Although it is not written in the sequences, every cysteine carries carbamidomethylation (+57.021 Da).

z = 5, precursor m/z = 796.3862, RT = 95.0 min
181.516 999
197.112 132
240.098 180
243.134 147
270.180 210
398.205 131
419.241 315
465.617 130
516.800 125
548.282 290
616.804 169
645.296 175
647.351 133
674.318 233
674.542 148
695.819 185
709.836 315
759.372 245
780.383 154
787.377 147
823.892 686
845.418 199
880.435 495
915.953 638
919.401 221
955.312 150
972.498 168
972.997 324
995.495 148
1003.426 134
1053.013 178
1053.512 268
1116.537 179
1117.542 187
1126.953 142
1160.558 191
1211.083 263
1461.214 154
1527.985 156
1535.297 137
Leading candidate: GVLPAGDFNSMVEQLTSGACIALEVADRDGADAVEPFR (confidence 90%)
Precursor error: +0.3 ppm
Explained intensity: 47%
Bonds covered: 13 of 37
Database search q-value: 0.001
Source protein: Nucleoside diphosphate kinase (CHLRE_12g558700v5, A8JGW5)
Measured neutral mass: 3976.895 Da
Order not shown by the fragments: G1-L3, P4-S17, G18-C20, R28-A33, P36-R38
Interpreted peaks:
y3 +PFR	419.241
y4 +E	548.282
y5 +V	647.351
y11^2	616.804
y12^2 +D	674.318
y13^2 +A	709.836
y14^2 +V	759.372
y15^2 +E	823.892
y16^2 +L	880.435
y17^2 +A	915.953
y18^2 +I	972.498
y21^2 +GAC	1116.537
b3 +GVL	270.180
int(LE)	243.134
y18^2 13C	972.997

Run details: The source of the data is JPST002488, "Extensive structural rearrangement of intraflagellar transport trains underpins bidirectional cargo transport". organism=Chlamydomonas reinhardtii. Recorded for this sample: strain: CC-4422 (dhc1b-3, mt+); genotype: dhc1b-3 temperature-sensitive dynein-2 heavy chain mutant; material: cilia; treatment: 34 °C for 10 hours, in situ DSSO cross-linking; medium: Tris-acetate-phosphate (TAP); extract: DSSO cross-linked peptides, size exclusion chromatography fraction; fraction: SEC B2. The proteins underwent trypsin digestion. Instrument of acquisition: Orbitrap Eclipse.